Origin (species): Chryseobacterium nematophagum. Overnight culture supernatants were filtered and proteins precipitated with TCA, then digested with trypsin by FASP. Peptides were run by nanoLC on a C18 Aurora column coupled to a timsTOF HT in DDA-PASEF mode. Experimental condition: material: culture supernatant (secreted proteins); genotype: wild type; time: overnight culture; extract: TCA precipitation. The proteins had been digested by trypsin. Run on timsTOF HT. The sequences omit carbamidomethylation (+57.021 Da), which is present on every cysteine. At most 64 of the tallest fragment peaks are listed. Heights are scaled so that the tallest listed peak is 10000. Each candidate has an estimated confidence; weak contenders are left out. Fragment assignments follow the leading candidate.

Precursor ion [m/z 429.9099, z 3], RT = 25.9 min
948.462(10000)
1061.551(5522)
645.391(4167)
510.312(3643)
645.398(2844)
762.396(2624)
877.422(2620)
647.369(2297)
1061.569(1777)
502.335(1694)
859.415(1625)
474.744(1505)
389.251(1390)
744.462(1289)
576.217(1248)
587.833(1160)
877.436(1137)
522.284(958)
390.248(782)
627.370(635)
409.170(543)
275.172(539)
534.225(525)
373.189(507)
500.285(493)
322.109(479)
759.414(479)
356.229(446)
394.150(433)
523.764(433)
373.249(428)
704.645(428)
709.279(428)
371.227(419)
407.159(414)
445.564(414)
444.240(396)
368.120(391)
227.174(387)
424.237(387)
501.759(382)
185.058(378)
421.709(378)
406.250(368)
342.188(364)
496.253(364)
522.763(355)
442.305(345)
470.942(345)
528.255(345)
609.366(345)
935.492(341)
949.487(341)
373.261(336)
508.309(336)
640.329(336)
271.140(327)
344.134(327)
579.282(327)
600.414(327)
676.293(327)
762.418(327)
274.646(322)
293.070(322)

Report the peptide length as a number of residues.
The peptide is 11 residues long.

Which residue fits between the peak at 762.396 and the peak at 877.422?
The gap amounts to 115.026; the matching residue is aspartate (D) at residue mass 115.027.

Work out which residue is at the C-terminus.
Arginine, R.

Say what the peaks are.
373.249 [y3] | 510.312 [y4] | 647.369 [y5] | 762.396 [y6] | 877.422 [y7] | 948.462 [y8] | 1061.551 [y9] | 227.174 [b2] | 356.229 [y3-NH3] | 373.189 [y6-NH3^2] | 859.415 [y7-H2O] | 522.763 [y9-NH3^2] | 508.309 [b5-H2O] | 424.237 [parent-NH3^3] | 368.120 [internal DDH]

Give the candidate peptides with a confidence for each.
ILIADDHHVVR 99%

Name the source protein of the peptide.
DNA-binding response regulator (D1632_06150, A0A3M7LAK0), residues 5 to 15 (shared; other genes: 1).

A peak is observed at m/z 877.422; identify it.
At m/z 877.422: y7, corresponding to the last 7 residues (DDHHVVR), charge 1+.